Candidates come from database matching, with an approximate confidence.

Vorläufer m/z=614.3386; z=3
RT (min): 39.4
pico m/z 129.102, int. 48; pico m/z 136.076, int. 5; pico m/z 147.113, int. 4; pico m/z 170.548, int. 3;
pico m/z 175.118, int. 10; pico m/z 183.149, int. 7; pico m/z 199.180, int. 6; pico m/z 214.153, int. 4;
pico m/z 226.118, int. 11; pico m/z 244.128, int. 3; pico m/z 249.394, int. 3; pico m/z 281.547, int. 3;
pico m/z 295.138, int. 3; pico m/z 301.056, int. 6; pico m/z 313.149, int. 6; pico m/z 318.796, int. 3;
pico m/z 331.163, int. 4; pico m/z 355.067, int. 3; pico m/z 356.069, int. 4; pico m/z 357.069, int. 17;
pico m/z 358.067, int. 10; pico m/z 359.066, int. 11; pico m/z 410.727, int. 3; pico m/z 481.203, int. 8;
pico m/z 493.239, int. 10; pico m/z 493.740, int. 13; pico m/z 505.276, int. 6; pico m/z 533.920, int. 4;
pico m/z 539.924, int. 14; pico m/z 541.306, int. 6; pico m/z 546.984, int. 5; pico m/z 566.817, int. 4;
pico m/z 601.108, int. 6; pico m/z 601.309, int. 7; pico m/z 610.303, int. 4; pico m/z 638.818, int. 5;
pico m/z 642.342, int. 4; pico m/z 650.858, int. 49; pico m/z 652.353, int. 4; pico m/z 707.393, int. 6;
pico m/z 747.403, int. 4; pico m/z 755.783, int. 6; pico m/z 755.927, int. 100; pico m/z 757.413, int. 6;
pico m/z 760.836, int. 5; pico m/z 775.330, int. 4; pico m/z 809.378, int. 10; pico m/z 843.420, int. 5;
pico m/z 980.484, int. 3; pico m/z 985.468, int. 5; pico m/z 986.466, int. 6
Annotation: 175.118: y1 +R, 747.403: y6, 566.817: y10^2, 650.858: y12^2 +PA, 707.393: y13^2 +I, 755.927: y14^2 +P, 546.984: y15^3 +K, 331.163: b3 +SDK, 541.306: b5 +PI, 642.342: y12-17^2, 313.149: b3-18, 226.118: internal PAG
Top hit: SDKPIPAGTARPNTFLR - highly likely, 90%
Modified residues: none
Molecular formula: C81H133N25O24
Calculated mass: 1839.9955 Da
Precursor mass error: -0.8 ppm
Matched intensity: 43%
Backbone bonds with an ion: 7 of 16
Source protein: Eukaryotic translation initiation factor 4 gamma 3 (Eif4g3, Q80XI3)
Location: 1132-1148
Organism: Mus musculus
Observed mass: 1839.994 Da
Residues the ladder does not order: S1-D2, P6-A7, G8-R11, P12-L16

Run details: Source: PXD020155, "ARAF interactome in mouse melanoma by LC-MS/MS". Sample: Mus musculus. The sample: strain: NRAS-mutated mouse melanoma cells; material: cultured melanoma cells; medium: HAM F-12 with 10% fetal bovine serum; extract: anti-ARAF immunoprecipitation, on-bead tryptic digest. The proteins underwent trypsin digestion. Spectra were recorded on Q Exactive HF-X using HCD fragmentation.